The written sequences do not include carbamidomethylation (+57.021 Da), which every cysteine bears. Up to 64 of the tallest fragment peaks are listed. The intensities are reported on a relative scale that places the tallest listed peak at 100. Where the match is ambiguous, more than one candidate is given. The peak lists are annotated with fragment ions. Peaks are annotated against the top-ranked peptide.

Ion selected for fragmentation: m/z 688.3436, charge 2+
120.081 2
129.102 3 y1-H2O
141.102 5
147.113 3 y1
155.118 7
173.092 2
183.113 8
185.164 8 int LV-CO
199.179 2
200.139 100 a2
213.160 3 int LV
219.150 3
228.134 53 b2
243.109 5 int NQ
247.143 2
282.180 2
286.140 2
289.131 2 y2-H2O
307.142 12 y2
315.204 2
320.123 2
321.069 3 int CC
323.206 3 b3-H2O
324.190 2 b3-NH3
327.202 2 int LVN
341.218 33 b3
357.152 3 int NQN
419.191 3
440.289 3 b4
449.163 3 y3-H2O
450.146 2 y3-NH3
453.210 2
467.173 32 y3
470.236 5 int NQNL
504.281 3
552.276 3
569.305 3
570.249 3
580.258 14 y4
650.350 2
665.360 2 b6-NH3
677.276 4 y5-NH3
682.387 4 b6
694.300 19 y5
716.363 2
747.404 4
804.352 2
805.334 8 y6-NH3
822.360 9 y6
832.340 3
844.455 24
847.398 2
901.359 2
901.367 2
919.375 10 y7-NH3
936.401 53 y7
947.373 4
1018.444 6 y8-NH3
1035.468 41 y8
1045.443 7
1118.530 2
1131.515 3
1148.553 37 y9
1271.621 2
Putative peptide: NILVNQNLCCK
Probability: 99%
Competing matches: n/a
Modifications: only the fixed ones
Monoisotopic mass: 1374.6748 Da
Explained intensity: 81%
Backbone bonds with an ion: 9 of 10

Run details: Protease: trypsin. The instrument in this experiment was Orbitrap Fusion Lumos.